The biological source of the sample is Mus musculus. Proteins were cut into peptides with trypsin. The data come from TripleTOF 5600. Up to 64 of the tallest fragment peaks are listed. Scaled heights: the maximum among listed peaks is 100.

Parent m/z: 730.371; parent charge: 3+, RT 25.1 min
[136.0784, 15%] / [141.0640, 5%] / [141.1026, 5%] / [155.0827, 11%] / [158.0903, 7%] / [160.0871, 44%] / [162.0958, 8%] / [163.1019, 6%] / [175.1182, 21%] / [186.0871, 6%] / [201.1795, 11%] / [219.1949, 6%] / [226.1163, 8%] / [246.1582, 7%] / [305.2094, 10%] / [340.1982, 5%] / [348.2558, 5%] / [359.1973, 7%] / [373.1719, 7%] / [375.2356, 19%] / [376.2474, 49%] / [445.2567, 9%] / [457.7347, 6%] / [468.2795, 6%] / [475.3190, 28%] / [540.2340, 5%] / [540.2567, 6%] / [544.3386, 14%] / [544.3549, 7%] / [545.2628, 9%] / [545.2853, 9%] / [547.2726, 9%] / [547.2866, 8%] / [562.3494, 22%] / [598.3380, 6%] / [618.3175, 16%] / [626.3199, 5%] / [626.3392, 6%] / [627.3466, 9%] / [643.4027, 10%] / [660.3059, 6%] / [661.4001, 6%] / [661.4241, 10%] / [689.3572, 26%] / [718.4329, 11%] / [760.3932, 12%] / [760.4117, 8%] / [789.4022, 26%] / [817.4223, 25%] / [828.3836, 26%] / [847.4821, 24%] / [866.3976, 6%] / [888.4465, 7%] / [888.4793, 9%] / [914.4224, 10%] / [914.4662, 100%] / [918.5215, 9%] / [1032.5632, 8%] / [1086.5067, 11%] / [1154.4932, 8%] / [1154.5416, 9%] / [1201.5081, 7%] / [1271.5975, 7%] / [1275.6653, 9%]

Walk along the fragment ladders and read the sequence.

The precursor at m/z 730.371, charge 3+, has a neutral mass of 2188.091 Da.

y ions read from the C-terminal end; the starting point is water plus a proton (19.018):
y1 175.1182: +156.1004 = R
y3 375.2356: +200.1174 = tentatively L/I + S, or T + V, order unknown
y5 547.2866: +172.0510 = tentatively D + G, order unknown
y6 618.3175: +71.0309 = A
y7 689.3572: +71.0397 = A
y8 760.3932: +71.0360 = A
y9 817.4223: +57.0291 = G
y10 914.4662: +97.0439 = P
y12 1086.5067: +172.0405 = tentatively D + G, order unknown
y? 1271.5975: +185.0908 = tentatively A + N, or G + Q, order unknown
Gap from the last y ion to MH+: 917.50 = an unresolved gap

The b series is read from the N-terminus and starts from a proton (1.007):
b1 376.2474: +375.2401 = A with the terminal +304.21
b2 475.3190: +99.0716 = V
b3 562.3494: +87.0304 = S
b4 661.4241: +99.0747 = V
b5 718.4329: +57.0088 = G
b6 847.4821: +129.0492 = E
b7 918.5215: +71.0394 = A
b? 1032.5632: +114.0417 = a mass that would fit N, or G + G
b? 1275.6653: +243.1021 = tentatively D + Q, or E + N, or G + W, order unknown

Between the cleavages of b 1032.5632 and y 1086.5067, by the precursor mass: 71.04 = A

What the steps support is (itraq8)-AVSVGEA<gap 114.0417>A<gap 172.0405>PGAAA<gap 172.0510><gap 200.1174>R; they leave the rest open.

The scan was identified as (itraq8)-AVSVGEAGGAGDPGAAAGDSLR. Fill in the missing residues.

The gap of 114.0417 is GG, calculated 114.043.
The gap of 172.0405 is GD, calculated 172.048.
The gap of 172.0510 is GD, calculated 172.048.
The gap of 200.1174 is SL, calculated 200.116.
Its calculated mass is 2188.103 Da, and the precursor gives 2188.091.

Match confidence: 99%
Matched peaks:
  155.08 int. PG
  158.09 y1-NH3
  175.12 y1
  186.09 int. AGG
  226.12 int. PGA
  348.26 a1
  373.17 int. SVGE
  375.24 y3
  376.25 b1
  457.73 y10^2+
  475.32 b2
  544.34 b3-H2O
  547.29 y5
  562.35 b3
  618.32 y6
  643.40 b4-H2O
  661.42 b4
  689.36 y7
  718.43 b5
  760.39 y8
  817.42 y9
  847.48 b6
  914.47 y10
  918.52 b7
  1032.56 b9
  1086.51 y12
  1271.60 y15
  1275.67 b12